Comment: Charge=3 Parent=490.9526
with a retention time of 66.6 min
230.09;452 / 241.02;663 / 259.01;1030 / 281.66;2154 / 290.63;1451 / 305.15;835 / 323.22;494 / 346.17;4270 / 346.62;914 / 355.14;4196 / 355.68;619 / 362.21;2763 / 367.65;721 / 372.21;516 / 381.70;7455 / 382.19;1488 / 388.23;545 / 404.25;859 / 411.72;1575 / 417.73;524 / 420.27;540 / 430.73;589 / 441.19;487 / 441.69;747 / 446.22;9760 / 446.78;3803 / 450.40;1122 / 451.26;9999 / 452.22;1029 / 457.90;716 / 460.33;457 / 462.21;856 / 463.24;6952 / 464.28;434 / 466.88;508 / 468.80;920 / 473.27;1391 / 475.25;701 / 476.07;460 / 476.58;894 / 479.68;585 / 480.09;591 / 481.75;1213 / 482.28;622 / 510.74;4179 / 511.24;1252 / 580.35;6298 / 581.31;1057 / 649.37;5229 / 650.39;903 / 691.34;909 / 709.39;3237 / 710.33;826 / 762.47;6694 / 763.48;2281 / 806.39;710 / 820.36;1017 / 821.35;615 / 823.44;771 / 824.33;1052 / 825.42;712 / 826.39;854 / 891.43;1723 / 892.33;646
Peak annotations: 290.63 y2++, 355.14 y3++, 362.21 b1+, 381.70 b4++, 411.72 y4++, 446.22 b5++, 451.26 y1+, 452.22 y1+ isotope, 463.24 b2+, 464.28 b2+ isotope, 510.74 b6++, 580.35 y2+, 581.31 y2+ isotope, 649.37 b3+, 650.39 b3+ isotope, 691.34 y3-H2O+, 709.39 y3+, 710.33 y3+ isotope, 762.47 b4+, 763.48 b4+ isotope, 891.43 b5+, 892.33 b5+ isotope
Ranking:
* (+304.21)-GTWIEEK(+304.21) (0.99)
Chemical formula: C55[13C]14H109N11[15N]4O19 | Monoisotopic mass: 1469.8375 Da | Precursor mass error: -1.1 ppm | Species: Streptomyces formicae | Residues the ladder does not order: none

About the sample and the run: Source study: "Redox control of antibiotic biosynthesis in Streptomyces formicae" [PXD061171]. Species of origin: Streptomyces formicae. Recorded for this sample: material: whole-cell biomass; medium: SFM agar; time: 5 days growth. Digest: trypsin. Mass spectrometer: Orbitrap Eclipse. Fragmentation method: CID. Fragment m/z values are accurate only to about 0.5.